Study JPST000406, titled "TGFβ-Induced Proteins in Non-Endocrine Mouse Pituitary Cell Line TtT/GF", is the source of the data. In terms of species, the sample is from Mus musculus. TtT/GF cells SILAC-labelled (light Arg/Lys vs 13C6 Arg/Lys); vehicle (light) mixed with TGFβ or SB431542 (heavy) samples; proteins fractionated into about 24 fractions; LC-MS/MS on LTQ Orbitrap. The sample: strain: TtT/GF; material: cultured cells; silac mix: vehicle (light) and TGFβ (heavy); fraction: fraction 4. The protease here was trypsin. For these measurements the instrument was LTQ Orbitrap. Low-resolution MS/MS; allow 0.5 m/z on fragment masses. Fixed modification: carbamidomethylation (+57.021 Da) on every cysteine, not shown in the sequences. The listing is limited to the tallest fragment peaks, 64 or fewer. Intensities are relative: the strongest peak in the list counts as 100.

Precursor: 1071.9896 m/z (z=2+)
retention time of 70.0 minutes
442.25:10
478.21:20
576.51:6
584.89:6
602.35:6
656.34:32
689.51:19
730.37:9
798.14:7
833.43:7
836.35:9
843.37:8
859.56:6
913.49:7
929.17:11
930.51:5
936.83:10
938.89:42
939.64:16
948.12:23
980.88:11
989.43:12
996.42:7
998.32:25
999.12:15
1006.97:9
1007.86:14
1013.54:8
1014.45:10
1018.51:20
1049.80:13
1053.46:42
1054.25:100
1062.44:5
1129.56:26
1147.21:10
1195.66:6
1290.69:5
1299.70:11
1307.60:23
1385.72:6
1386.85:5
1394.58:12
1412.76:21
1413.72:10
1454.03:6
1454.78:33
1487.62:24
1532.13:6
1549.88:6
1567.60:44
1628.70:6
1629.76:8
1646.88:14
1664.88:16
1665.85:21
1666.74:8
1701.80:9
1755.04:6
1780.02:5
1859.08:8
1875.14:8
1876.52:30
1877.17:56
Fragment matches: 442.25: y3, 576.51: b5, 656.34: y5, 689.51: b6, 836.35: b7, 913.49: y7-H2O, 938.89: y15++, 996.42: b8, 1018.51: y8, 1129.56: y9-H2O, 1195.66: b10-NH3, 1290.69: y10-NH3, 1307.60: y10, 1454.78: y11, 1487.62: b12, 1549.88: y12-H2O, 1567.60: y12, 1701.80: b14, 1780.02: y14, 1859.08: y15-H2O, 1877.17: y15
Plausible peptides:
#1 HEPLVLFCESCDTLTCR(+6.02)	99%
Calculated monoisotopic mass: 2141.9640 Da; Matched intensity: 40%; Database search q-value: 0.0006; Protein: Transcription intermediary factor 1-beta (Trim28, Q62318); Position in protein: 215-231; Species: Mus musculus; Precursor neutral mass: 2141.965 Da; Residues whose order the peaks leave open: H1-E2, L4-V5, S10-D12, T13-L14, T15-R17